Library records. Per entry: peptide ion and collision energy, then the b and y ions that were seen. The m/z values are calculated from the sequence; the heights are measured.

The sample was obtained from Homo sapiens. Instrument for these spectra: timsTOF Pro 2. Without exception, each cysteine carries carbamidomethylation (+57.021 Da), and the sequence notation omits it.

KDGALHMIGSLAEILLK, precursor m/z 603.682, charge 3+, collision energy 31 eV
311.669:66 = b6 2+
373.281:66 = y3
377.189:41 = b7 2+
433.731:93 = b8 2+
485.272:38 = b5
486.365:47 = y4
505.758:63 = b10 2+
562.300:48 = b11 2+
597.819:62 = b12 2+
615.408:38 = y5
622.331:23 = b6
662.340:60 = b13 2+
662.886:73 = y12 2+
686.445:35 = y6
753.371:54 = b7
754.947:48 = y14 2+
775.424:58 = b15 2+
783.458:46 = y15 2+
799.529:39 = y7
840.971:54 = y16 2+
866.455:37 = b8
886.561:39 = y8
923.477:33 = b9
943.582:100 = y9
1010.509:26 = b10
1056.666:11 = y10
1123.593:45 = b11
1187.707:28 = y11
1323.673:38 = b13
1436.757:33 = b14

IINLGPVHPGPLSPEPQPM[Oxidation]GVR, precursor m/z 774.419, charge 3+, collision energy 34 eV
341.218:64 = b3
400.708:100 = y7 2+
454.302:52 = b4
513.755:59 = y9 2+
934.478:41 = y18 2+
991.020:54 = y19 2+
1026.504:27 = y9
1048.041:34 = y20 2+

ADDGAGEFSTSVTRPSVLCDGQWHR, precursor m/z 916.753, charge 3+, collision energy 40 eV
430.157:73 = b5
487.178:53 = b6
616.221:56 = b7
755.870:74 = y12 2+
763.289:58 = b8
855.928:77 = y14 2+
899.444:29 = y15 2+
949.968:37 = y16 2+
993.484:81 = y17 2+
1033.460:59 = b20 2+
1038.401:49 = b11
1067.018:100 = y18 2+
1131.540:91 = y19 2+
1160.050:63 = y20 2+
1238.517:36 = b13

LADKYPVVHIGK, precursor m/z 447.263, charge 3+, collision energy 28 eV
296.160:31 = b5 2+
300.155:25 = b3
428.250:33 = b4
454.277:31 = y4
512.285:39 = b9 2+
520.816:42 = y9 2+
553.346:100 = y5
578.330:30 = y10 2+
591.314:76 = b5
613.848:34 = y11 2+
652.414:22 = y6
688.366:14 = b6
749.467:77 = y7
787.435:34 = b7
886.503:7 = b8
912.530:7 = y8
1023.562:18 = b9

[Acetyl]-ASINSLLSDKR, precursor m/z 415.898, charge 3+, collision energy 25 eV
466.762:100 = y8 2+
505.273:76 = y4
523.304:86 = y9 2+
618.357:49 = y5
628.330:46 = b6
731.441:71 = y6
741.414:67 = b7
828.446:42 = b8
932.516:41 = y8
943.473:41 = b9

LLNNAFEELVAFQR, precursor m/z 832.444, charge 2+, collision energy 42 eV
227.175:16 = b2
303.178:15 = y2
341.218:14 = b3
450.246:12 = y3
455.261:24 = b4
521.283:100 = y4
526.298:17 = b5
620.352:18 = y5
673.367:19 = b6
733.436:21 = y6
802.409:12 = b7
862.478:29 = y7
931.452:18 = b8
991.521:48 = y8
1044.536:15 = b9
1138.589:31 = y9
1143.604:11 = b10
1209.626:22 = y10
1214.642:6 = b11
1323.669:10 = y11
1361.710:9 = b12
1437.712:2 = y12

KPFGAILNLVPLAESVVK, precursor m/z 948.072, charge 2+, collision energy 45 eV
432.282:100 = y4
501.282:97 = b5
614.366:100 = b6
727.450:85 = b7
841.493:27 = b8
842.498:90 = y8
941.567:97 = y9
1053.646:94 = b10
1054.651:87 = y10
1168.694:75 = y11
1263.782:28 = b12
1550.894:69 = b15

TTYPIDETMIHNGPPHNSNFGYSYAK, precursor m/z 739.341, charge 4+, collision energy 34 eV
366.166:52 = b3
381.213:100 = y3
463.219:84 = b4
644.291:96 = y11 2+
688.330:31 = y6
691.330:80 = b6
692.818:68 = y12 2+
737.338:32 = b13 2+
741.344:81 = y13 2+
769.855:59 = y14 2+
826.876:85 = y15 2+
895.406:88 = y16 2+
921.420:33 = b8
949.441:68 = y8
951.948:55 = y17 2+
1003.457:76 = b18 2+
1017.468:57 = y18 2+
1036.473:25 = y9
1067.992:66 = y19 2+
1132.513:56 = y20 2+
1150.516:45 = y10
1190.027:73 = y21 2+
1246.569:34 = y22 2+

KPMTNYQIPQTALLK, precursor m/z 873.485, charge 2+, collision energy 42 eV
572.286:80 = b5
770.477:39 = y7
863.408:85 = b7
976.492:100 = b8
1174.683:40 = y10

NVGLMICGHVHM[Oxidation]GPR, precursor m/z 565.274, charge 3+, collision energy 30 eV
384.224:40 = b4
453.722:41 = y8 2+
476.229:40 = y4
515.265:36 = b5
533.737:64 = y9 2+
613.287:16 = y5
628.349:30 = b6
655.799:44 = y11 2+
712.341:26 = y12 2+
712.356:12 = y6
740.852:100 = y13 2+
790.386:52 = y14 2+
849.415:15 = y7
906.436:17 = y8
1066.467:65 = y9
1310.591:24 = y11

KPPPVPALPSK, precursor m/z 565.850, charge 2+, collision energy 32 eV
331.198:100 = y3
444.282:10 = y4
519.329:37 = b5
612.372:40 = y6
616.382:70 = b6
687.419:43 = b7
800.503:50 = b8
808.493:55 = y8
905.545:91 = y9
984.588:89 = b10
1002.598:8 = y10